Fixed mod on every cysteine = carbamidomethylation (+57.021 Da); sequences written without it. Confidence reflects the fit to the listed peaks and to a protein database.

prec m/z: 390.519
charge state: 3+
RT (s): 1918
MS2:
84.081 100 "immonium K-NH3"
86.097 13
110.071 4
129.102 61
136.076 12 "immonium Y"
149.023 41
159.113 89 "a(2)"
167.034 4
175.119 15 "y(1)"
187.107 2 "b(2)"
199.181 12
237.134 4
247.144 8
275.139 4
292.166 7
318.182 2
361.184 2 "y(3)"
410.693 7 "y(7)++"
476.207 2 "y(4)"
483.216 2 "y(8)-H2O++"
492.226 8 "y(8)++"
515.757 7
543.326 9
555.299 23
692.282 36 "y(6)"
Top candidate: SVYKTDDADR
ID confidence: very high
Next best: n/a
Modifications: none; Theoretical neutral mass: 1168.5360 Da; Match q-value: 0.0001; Source protein: Phosphoribosylaminoimidazole-succinocarboxamide synthase (purC, Q88NG9); Residues: 14-23; Observed mass: 1168.535 Da

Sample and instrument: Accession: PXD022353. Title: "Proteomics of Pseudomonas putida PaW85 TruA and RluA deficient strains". Taxonomy: Pseudomonas putida KT2440. Conditions of this sample: strain: PaW85 (KT2440 isogenic); material: whole cells; genotype: truA deletion; medium: M9 glucose + casamino acids; time: mid-log phase. The sample was digested using trypsin. These spectra were measured on LTQ Orbitrap XL.